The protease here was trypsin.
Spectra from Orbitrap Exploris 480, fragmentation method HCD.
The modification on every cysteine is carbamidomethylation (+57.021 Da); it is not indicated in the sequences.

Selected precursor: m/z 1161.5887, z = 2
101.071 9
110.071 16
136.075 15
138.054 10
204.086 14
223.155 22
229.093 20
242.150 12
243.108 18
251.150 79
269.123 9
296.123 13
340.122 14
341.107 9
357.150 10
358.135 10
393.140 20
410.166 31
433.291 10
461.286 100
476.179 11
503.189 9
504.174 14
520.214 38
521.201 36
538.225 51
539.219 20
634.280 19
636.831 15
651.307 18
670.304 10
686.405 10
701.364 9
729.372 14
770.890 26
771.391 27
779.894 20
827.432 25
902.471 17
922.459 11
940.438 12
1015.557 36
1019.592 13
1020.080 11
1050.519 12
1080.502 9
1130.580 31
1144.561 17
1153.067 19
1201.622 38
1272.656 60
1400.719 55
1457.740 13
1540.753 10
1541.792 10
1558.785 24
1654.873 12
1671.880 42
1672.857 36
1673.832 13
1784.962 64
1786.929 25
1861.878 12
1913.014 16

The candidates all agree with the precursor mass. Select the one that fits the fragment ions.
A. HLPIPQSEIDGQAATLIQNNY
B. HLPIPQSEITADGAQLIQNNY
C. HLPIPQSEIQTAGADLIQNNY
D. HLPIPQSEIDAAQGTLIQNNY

D, that is, HLPIPQSEIDAAQGTLIQNNY. The number of matched b and y ions is 18 for A, 15 for B, 15 for C and 24 for D.

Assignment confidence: very high, 99%
Peak assignments:
immonium Q: 101.07
immonium H: 110.07
immonium Y: 136.08
a2: 223.16
int(NN): 229.09
int(IQ): 242.15
int(QN): 243.11
b2: 251.15
y2: 296.12
int(QNN): 357.15
y3-NH3: 393.14
y3: 410.17
a4: 433.29
b4: 461.29
y4-H2O: 520.21
y4-NH3: 521.20
y4: 538.23
y5-NH3: 634.28
b12 2+: 636.83
y5: 651.31
int(PQSEID): 670.30
b6: 686.41
b14 2+: 729.37
b15-H2O 2+: 770.89
b15-NH3 2+: 771.39
b15 2+: 779.89
b16-H2O 2+: 827.43
b8: 902.47
y8: 922.46
b9: 1015.56
y9: 1050.52
b10: 1130.58
parent-NH3 2+: 1153.07
b11: 1201.62
b12: 1272.66
b13: 1400.72
b14: 1457.74
b15: 1558.79
b16: 1671.88
b17: 1784.96
y17: 1861.88
b18: 1913.01